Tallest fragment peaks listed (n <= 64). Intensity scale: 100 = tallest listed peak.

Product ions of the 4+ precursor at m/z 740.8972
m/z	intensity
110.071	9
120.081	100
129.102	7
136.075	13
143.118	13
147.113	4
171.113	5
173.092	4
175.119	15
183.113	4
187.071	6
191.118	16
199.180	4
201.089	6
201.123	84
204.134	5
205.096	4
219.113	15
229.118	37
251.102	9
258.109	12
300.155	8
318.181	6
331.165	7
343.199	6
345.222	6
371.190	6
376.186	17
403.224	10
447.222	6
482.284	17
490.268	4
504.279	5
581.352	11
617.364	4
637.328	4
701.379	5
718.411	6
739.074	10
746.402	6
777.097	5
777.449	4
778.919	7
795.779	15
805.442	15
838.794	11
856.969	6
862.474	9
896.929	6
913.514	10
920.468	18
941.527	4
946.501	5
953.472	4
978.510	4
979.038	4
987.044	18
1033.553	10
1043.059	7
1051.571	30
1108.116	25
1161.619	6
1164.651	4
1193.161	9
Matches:
  DLFAEGLLEFLRPAVQQLDSHVHAVR (confidence 0.99)
Elemental formula: C134H210N38O38 | Intensity explained: 83% | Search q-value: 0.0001 | Protein match: SNARE-associated protein Snapin (Snapin, Q9Z266) | Residues: 23-48 | Protein's organism: Mus musculus | Observed mass: 2959.560 Da | Residues the ladder does not order: D1-L2, P13-Q16, A24-V25
Identified fragments:
mz,ion
120.08,immonium F
201.12,a2
229.12,b2
1051.57,y18²⁺
1108.12,y19²⁺
920.47,y8
987.04,y17²⁺
482.28,y4
376.19,b3
191.12,internal FA-CO
805.44,y7
175.12,y1
219.11,internal FA
795.78,y21³⁺
143.12,internal GL-CO
258.11,internal AEG
581.35,y5
838.79,y22³⁺
403.22,y7²⁺
913.51,y16²⁺
1033.55,y9
739.07,y19³⁺
110.07,immonium H
1193.16,y21²⁺
862.47,y23³⁺
300.16,internal EGL
778.92,y14²⁺
1043.06,y18-NH3²⁺
201.09,internal AE
718.41,y6
345.22,y3
447.22,b4
856.97,y15²⁺
1161.62,y10
371.19,internal AEGL
187.07,internal EG
701.38,y18³⁺
171.11,internal GL
1164.65,y20²⁺
173.09,internal AE-CO

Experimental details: The biological material was derived from Mus musculus. Proteins were subjected to digestion with trypsin. Acquisition: HCD on Orbitrap Exploris 480.